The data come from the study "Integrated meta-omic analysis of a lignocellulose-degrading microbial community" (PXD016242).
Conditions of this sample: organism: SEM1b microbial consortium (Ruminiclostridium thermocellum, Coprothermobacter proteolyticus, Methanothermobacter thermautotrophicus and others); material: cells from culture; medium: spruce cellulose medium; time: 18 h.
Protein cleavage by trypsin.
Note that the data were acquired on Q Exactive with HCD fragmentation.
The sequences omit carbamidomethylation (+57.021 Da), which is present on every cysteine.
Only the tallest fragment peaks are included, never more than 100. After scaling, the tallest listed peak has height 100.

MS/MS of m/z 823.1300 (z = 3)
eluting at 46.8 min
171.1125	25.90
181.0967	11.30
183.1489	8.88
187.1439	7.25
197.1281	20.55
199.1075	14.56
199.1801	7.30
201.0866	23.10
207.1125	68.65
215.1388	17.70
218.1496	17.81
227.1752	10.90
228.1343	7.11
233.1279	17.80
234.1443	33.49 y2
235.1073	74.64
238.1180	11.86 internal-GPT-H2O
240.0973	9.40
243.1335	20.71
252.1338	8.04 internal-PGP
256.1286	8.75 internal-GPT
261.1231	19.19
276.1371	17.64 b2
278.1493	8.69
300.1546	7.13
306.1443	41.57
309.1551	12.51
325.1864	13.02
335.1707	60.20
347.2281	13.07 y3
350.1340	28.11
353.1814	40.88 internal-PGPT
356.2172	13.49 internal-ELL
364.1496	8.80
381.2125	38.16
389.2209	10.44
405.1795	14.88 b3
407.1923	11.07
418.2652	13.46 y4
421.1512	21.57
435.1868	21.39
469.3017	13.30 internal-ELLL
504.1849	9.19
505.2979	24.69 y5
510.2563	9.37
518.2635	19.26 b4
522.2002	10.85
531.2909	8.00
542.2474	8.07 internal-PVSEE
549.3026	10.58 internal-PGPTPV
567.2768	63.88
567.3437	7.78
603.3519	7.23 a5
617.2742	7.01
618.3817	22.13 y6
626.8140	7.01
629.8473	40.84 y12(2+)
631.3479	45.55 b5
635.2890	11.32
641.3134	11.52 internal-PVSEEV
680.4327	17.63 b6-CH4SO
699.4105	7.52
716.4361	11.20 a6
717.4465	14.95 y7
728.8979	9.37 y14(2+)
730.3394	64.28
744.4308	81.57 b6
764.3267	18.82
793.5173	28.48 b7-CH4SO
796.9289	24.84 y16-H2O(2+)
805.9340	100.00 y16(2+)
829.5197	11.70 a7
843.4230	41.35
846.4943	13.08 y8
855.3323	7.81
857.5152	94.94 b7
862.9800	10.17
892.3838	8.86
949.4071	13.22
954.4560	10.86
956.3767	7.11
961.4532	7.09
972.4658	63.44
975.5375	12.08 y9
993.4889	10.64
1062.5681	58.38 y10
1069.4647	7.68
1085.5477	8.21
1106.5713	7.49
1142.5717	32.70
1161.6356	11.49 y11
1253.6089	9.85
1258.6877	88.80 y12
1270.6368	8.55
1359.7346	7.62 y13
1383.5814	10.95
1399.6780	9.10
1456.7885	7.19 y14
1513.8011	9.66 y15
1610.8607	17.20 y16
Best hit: M(+15.99)KELLLIPGPTPVSEEVLSALSK
Conf.: 99%
Also possible: none
Molecular formula: C111H191N25O35S
Explained intensity: 46%
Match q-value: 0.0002
Residues the ladder does not order: M1-K2, S22-K23